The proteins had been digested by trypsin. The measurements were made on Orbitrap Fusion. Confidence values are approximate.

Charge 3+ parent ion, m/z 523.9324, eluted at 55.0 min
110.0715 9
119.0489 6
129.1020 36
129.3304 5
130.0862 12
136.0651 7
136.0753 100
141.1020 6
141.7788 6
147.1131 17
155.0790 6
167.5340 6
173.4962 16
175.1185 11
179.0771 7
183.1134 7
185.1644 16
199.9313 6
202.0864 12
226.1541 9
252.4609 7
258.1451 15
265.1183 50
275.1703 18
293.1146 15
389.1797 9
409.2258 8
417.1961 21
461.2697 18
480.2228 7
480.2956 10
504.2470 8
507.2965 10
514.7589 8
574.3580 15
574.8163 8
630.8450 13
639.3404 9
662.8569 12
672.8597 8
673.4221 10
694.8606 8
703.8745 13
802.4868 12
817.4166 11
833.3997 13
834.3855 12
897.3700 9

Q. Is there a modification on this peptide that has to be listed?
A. Yes. Modification(s): oxidation on M5.

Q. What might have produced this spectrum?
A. YEEAM(ox)KEVLSVQK - 99%

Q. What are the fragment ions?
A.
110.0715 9 n/a
119.0489 6 n/a
129.1020 36 y1-18
129.3304 5 n/a
130.0862 12 y1-17
136.0651 7 n/a
136.0753 100 immonium Y
141.1020 6 n/a
141.7788 6 n/a
147.1131 17 y1
155.0790 6 n/a
167.5340 6 n/a
173.4962 16 n/a
175.1185 11 n/a
179.0771 7 n/a
183.1134 7 n/a
185.1644 16 n/a
199.9313 6 n/a
202.0864 12 n/a
226.1541 9 n/a
252.4609 7 n/a
258.1451 15 y2-17
265.1183 50 a2
275.1703 18 y2
293.1146 15 b2
389.1797 9 n/a
409.2258 8 n/a
417.1961 21 n/a
461.2697 18 y4
480.2228 7 n/a
480.2956 10 n/a
504.2470 8 int(M(ox)KEV)
507.2965 10 n/a
514.7589 8 n/a
574.3580 15 y5
574.8163 8 y10(2+)
630.8450 13 n/a
639.3404 9 y11(2+)
662.8569 12 n/a
672.8597 8 n/a
673.4221 10 y6
694.8606 8 y12-18(2+)
703.8745 13 y12(2+)
802.4868 12 n/a
817.4166 11 n/a
833.3997 13 n/a
834.3855 12 n/a
897.3700 9 b7

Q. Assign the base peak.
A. The signal at m/z 136.0753 is annotated immonium Y: the immonium ion of tyrosine.

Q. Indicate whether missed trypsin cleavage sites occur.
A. The number of missed sites is 1: after K6.

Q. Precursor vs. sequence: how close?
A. Theoretical m/z = 523.9325, thus error = -0.2 ppm.